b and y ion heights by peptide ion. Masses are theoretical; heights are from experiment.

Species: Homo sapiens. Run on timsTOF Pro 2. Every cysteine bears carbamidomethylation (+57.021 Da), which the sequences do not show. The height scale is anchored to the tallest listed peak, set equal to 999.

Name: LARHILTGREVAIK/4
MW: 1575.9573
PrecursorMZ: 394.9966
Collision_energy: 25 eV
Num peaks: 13
260.197 172 y2+
341.230 158 b3+
386.737 190 y7++
437.261 302 y8++
478.288 999 b4+
493.803 268 y9++
509.817 241 b9++
574.338 151 b10++
591.373 190 b5+
623.873 142 b11++
659.391 227 b12++
704.457 126 b6+
873.515 119 y8+

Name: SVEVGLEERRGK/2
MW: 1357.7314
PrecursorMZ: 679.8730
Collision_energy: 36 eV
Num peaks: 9
472.240 625 b5+
516.336 899 y4+
585.324 999 b6+
645.379 549 y5+
714.367 421 b7+
774.422 899 y6+
843.409 502 b8+
887.506 292 y7+
1212.633 310 b11+

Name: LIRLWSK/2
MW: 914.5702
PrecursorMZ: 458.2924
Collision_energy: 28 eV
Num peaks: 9
234.145 627 y2+
383.277 335 b3+
420.224 245 y3+
496.361 278 b4+
533.308 476 y4+
682.440 636 b5+
689.409 509 y5+
769.472 999 b6+
802.493 363 y6+

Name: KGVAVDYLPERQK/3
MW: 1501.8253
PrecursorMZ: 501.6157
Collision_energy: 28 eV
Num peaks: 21
329.188 484 y5++
356.229 283 b4+
385.730 215 y6++
431.272 102 y3+
455.298 168 b5+
467.261 262 y7++
524.775 170 y8++
560.315 166 y4+
570.325 643 b6+
574.309 249 y9++
609.828 364 y10++
614.838 179 b11++
657.368 999 y5+
659.362 173 y11++
678.867 260 b12++
687.872 266 y12++
733.388 505 b7+
770.452 98 y6+
846.472 266 b8+
933.515 132 y7+
1048.542 187 y8+

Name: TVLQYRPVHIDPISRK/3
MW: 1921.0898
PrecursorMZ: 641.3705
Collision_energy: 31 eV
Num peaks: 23
314.207 313 b3+
358.208 387 y6++
390.246 435 y3+
414.751 243 y7++
483.280 413 y8++
547.809 579 b9++
600.383 538 y5+
604.351 531 b10++
659.391 81 y11++
661.864 999 b11++
715.410 656 y6+
740.923 464 y12++
761.430 265 b6+
804.952 394 y13++
810.449 372 b14++
828.494 616 y7+
861.494 719 y14++
911.028 358 y15++
957.552 299 b8+
965.553 273 y8+
1064.621 277 y9+
1094.611 203 b9+
1161.674 44 y10+

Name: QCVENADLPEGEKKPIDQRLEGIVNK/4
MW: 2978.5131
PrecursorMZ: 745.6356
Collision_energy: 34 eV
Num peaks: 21
261.156 512 y2+
289.096 300 b2+
360.224 240 y3+
388.165 548 b3+
517.208 471 b4+
528.812 983 y9++
530.330 325 y5+
631.250 264 b5+
691.394 999 y12++
702.288 211 b6+
735.830 597 b13++
755.441 654 y13++
817.315 305 b7+
819.489 187 y14++
912.521 503 y16++
930.399 284 b8+
962.459 353 b17++
977.042 443 y17++
1025.568 894 y18++
1082.110 443 y19++
1139.624 341 y20++

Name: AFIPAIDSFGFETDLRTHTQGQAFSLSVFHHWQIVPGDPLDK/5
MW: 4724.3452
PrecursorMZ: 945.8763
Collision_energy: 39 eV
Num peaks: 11
219.113 609 b2+
332.197 390 b3+
472.277 438 y4+
500.287 424 b5+
741.378 315 y7+
844.931 650 y14++
937.981 814 y16++
941.473 999 b17++
1111.573 308 y19++
1147.092 609 y20++
1252.614 493 b23++

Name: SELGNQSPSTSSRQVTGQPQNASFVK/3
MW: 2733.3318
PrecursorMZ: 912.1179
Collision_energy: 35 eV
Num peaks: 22
330.166 936 b3+
387.187 400 b4+
480.282 384 y4+
501.230 263 b5+
629.289 873 b6+
716.321 473 b7+
730.342 736 b14++
779.876 999 b15++
780.418 337 y14++
890.473 810 y8+
900.406 47 b9+
922.940 473 b18++
961.490 558 y18++
1010.016 636 y19++
1053.532 163 y20++
1075.553 331 y10+
1117.562 583 y21++
1174.583 352 y22++
1176.601 442 y11+
1245.086 342 b24++
1259.636 368 y24++
1403.728 200 y13+